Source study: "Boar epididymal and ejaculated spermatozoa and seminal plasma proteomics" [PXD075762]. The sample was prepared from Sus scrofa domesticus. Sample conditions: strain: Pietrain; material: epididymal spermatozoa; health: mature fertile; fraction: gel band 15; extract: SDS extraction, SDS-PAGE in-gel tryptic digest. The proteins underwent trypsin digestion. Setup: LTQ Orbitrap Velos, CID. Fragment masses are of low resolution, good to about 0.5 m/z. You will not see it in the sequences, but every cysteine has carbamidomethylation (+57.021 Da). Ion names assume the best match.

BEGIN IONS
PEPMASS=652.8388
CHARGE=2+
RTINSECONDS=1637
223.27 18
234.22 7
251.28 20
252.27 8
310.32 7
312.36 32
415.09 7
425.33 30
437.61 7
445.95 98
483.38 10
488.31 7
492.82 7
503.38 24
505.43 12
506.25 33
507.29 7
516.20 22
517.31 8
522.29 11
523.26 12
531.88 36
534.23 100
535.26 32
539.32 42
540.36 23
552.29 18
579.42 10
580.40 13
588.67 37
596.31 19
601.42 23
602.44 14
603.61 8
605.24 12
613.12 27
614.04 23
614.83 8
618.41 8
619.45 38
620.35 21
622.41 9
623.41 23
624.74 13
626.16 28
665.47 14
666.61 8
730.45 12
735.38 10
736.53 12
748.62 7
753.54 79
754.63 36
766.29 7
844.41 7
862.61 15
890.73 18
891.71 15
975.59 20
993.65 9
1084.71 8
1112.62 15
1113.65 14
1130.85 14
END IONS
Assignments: y2 = 312.36; y3 = 425.33; y4 = 539.32; y6 = 753.54; y7 = 890.73; y7^2 = 445.95; y8^2 = 503.38; y9^2 = 531.88; y10^2 = 588.67; b4 = 415.09; b5 = 552.29; b6 = 665.47; b7 = 766.29; b9 = 993.65; y4-17 = 522.29; y5-18 = 622.41; y5-17 = 623.41; y6-17 = 736.53; b5-18 = 534.23; b7-18 = 748.62; b8-18 = 862.61; b9-18 = 975.59; b10-18 = 1112.62; b5-18 M+1 = 535.26; y6 M+1 = 754.63
Best match: ELGDHITNLHR [99%]
Formula: C55H89N19O18 | Theoretical neutral mass: 1303.6633 Da | Error: -0.2 ppm | Cleavages seen: 9 of 10 | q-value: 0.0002 | Measured neutral mass: 1303.663 Da | Residues whose order the peaks leave open: H10-R11